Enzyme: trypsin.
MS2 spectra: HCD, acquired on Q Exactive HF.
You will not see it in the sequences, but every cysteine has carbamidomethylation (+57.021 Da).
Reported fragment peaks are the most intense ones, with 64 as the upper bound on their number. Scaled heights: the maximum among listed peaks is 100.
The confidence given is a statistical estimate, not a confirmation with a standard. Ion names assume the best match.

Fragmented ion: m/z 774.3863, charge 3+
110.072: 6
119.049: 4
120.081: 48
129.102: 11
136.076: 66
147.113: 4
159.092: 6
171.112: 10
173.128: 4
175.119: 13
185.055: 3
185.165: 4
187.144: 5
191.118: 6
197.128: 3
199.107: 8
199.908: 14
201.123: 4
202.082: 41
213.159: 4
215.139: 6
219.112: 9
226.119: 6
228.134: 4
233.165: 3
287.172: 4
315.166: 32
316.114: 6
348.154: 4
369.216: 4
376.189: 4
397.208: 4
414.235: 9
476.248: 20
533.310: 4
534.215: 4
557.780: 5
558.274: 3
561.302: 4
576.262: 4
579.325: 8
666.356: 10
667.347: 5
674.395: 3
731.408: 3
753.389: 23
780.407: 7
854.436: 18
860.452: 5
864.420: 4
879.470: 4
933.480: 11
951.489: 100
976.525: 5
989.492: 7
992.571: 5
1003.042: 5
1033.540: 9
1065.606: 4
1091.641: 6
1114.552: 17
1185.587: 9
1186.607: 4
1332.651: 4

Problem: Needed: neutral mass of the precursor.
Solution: Mass (neutral) 2320.137 Da, computed as (m/z − 1.00728) × 3.

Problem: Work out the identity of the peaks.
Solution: 175.12 = y1, 579.33 = y5, 666.36 = y6, 753.39 = y7, 854.44 = y8, 951.49 = y9, 476.25 = y9++, 1114.55 = y10, 557.78 = y10++, 1185.59 = y11, 1332.65 = y12, 202.08 = b2, 315.17 = b3, 414.24 = b4, 561.30 = b5, 860.45 = b8, 989.49 = b9, 933.48 = y9-H2O, 185.06 = b2-NH3, 397.21 = b4-NH3, 287.17 = a3, 533.31 = a5, 171.11 = PT-CO internal, 185.17 = LV-CO internal, 191.12 = FA-CO internal, 199.11 = PT internal, 213.16 = LV internal, 219.11 = FA internal, 228.13 = NL internal, 316.11 = DAE internal, 348.15 = AEF internal, 376.19 = FLD internal, 120.08 = immonium F, 136.08 = immonium Y

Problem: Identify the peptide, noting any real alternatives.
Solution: SNLVFLDAEFAYPTSSGYALR [0.99]

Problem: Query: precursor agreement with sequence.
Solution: Theoretical m/z = 774.3865, thus error = -0.2 ppm.

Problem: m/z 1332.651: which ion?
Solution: The signal at m/z 1332.651 corresponds to y12, namely the last 12 residues (FAYPTSSGYALR), charge 1+.

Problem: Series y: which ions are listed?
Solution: y1, y5, y6, y7, y8, y9, y10, y11 and y12.